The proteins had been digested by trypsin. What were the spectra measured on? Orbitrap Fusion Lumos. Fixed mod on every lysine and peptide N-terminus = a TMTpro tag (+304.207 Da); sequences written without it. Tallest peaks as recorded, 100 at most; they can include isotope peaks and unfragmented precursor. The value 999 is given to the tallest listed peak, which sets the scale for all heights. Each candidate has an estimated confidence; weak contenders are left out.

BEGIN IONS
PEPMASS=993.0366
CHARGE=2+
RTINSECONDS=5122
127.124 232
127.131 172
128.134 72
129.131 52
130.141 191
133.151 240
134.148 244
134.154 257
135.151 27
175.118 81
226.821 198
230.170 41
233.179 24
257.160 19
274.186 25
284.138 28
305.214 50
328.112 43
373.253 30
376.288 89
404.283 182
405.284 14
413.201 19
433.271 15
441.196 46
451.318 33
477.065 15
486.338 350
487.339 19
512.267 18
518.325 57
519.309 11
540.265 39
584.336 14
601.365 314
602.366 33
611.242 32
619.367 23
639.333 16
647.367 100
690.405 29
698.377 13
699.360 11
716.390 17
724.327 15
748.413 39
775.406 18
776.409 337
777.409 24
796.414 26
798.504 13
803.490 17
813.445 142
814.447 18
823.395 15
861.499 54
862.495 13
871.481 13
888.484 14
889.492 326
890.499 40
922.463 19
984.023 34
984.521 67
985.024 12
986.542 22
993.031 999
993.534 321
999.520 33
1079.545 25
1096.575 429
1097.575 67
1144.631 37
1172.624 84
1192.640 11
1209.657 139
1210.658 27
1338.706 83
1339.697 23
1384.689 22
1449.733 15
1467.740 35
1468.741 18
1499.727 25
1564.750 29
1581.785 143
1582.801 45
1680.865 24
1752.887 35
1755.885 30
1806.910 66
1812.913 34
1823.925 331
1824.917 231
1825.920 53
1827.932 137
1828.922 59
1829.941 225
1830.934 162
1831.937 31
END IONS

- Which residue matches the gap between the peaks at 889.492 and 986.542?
  The difference is 97.050, which corresponds to proline (P), residue mass 97.053.

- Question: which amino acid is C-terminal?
  R, arginine.

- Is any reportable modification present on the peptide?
  No, none.

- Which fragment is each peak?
  y1 at 175.118; y2 at 274.186; y3 at 373.253; y4 at 486.338; y5 at 601.365; y6 at 716.390; y7 at 813.445; y8 at 999.520; y9 at 1096.575; y10 at 1209.657; y11 at 1338.706; y12 at 1467.740; y13 at 1581.785; b1 at 404.283; b2 at 518.325; b3 at 647.367; b4 at 776.409; b5 at 889.492; b6 at 986.542; b7 at 1172.624; b9 at 1384.689; b10 at 1499.727; y2-NH3 at 257.160; y5-NH3 at 584.336; y6-H2O at 698.377; y6-NH3 at 699.360; y7-NH3 at 796.414; y9-NH3 at 1079.545; y10-NH3 at 1192.640; y12-H2O at 1449.733; y13-NH3 at 1564.750; b5-H2O at 871.481; a1 at 376.288; a3 at 619.367; a4 at 748.413; a5 at 861.499; a7 at 1144.631; precursor-H2O++ at 984.023; precursor-NH3++ at 984.521; precursor++ at 993.031; int(PW) at 284.138; int(PDD) at 328.112; int(PDDL) at 441.196; int(PDDLV) at 540.265; int(PWPDD) at 611.242; int(PDDLVV) at 639.333; int(PWPDDL) at 724.327; whole tag at 305.214; tag reporter at 127.124; tag reporter at 127.131; tag reporter at 128.134; tag reporter at 129.131; tag reporter at 130.141; tag reporter at 133.151; tag reporter at 134.148; tag reporter at 134.154; tag reporter at 135.151; b1 M+1 at 405.284; y4 M+1 at 487.339; y5 M+1 at 602.366; b4 M+1 at 777.409; y7 M+1 at 814.447; a5 M+1 at 862.495; b5 M+1 at 890.499; precursor-NH3++ M+1 at 985.024; precursor++ M+1 at 993.534; y9 M+1 at 1097.575; y10 M+1 at 1210.658; y12 M+1 at 1468.741; y13 M+1 at 1582.801

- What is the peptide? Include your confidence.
  VNEELPWPDDLVVR (0.99)

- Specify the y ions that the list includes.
  y1, y2, y3, y4, y5, y6, y7, y8, y9, y10, y11, y12 and y13.

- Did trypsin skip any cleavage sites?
  Missed sites: 0.

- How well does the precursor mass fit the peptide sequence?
  Theoretical m/z = 993.0368, thus error = -0.2 ppm.

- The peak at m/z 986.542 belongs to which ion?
  The ion b6 accounts for m/z 986.542: the first 6 residues (VNEELP), charge 1+.